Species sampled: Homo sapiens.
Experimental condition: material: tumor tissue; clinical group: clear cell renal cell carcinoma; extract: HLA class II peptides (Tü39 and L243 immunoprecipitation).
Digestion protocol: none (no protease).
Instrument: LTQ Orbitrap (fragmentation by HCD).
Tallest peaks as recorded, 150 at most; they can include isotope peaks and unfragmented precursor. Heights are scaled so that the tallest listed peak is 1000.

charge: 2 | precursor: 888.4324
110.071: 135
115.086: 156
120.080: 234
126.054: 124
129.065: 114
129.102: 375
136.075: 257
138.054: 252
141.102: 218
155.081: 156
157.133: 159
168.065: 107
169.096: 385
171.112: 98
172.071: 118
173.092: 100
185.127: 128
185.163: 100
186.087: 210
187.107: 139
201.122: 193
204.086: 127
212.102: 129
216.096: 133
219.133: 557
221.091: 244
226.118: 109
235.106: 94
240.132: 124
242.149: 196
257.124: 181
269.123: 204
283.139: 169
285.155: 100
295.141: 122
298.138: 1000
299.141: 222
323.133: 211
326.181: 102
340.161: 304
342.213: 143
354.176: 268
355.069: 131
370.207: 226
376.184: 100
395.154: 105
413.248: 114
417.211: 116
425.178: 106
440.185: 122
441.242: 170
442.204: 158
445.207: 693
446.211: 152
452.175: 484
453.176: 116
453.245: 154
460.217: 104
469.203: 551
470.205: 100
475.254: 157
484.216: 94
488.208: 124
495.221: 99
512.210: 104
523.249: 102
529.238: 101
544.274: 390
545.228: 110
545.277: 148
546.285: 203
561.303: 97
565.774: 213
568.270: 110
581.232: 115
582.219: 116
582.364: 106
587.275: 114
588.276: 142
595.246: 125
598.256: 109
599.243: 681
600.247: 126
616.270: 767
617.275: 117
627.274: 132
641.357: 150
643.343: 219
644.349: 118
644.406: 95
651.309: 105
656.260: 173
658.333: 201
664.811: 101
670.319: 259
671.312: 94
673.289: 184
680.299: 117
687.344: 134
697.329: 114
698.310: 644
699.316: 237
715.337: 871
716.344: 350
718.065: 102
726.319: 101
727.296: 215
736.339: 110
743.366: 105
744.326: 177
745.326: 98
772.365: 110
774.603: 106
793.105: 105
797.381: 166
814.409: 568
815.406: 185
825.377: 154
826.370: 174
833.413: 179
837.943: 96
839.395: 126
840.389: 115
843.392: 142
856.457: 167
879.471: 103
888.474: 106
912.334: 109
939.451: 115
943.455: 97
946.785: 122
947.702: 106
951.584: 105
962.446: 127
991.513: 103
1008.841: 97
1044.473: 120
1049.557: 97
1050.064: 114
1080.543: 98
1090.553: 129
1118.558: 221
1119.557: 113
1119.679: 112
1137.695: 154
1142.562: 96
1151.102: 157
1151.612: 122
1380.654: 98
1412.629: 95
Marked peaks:
y2: 219.133
y6: 475.254
y7: 546.285
y11: 962.446
b2: 172.071
b3: 269.123
b4: 340.161
b5: 469.203
b6: 616.270
b7: 715.337
b8: 814.409
y2-H2O: 201.122
b4-NH3: 323.133
b5-NH3: 452.175
b6-H2O: 598.256
b6-NH3: 599.243
b7-H2O: 697.329
b7-NH3: 698.310
b8-NH3: 797.381
b15-NH3: 1412.629
a6: 588.276
a7: 687.344
internal-GAG: 186.087
internal-GAL: 242.149
internal-AGAG: 257.124
internal-NPA: 283.139
internal-PAE: 298.138
internal-EFV: 376.184
internal-PAEF: 445.207
internal-PAEFV: 544.274
internal-PAEFVV: 643.343
imm F: 120.080
internal-PAE isotope: 299.141
internal-PAEF isotope: 446.211
b5-NH3 isotope: 453.176
b5 isotope: 470.205
internal-PAEFV isotope: 545.277
b6-NH3 isotope: 600.247
b6 isotope: 617.275
internal-PAEFVV isotope: 644.349
b7-NH3 isotope: 699.316
b7 isotope: 716.344
b8 isotope: 815.406
Best match: GNPAEFVVNTSNAGAGALS
Confidence: 98%
Modifications: none; Chemical formula: C75H118N22O28; Calculated mass: 1774.8486 Da; Precursor mass error: +0.9 ppm; Matched intensity: 46%; Backbone bonds with an ion: 10 of 18; Protein: Filamin-A (FLNA, P21333); Order taken from the database: G1-N2, N9-N12, G14-A17, L18-S19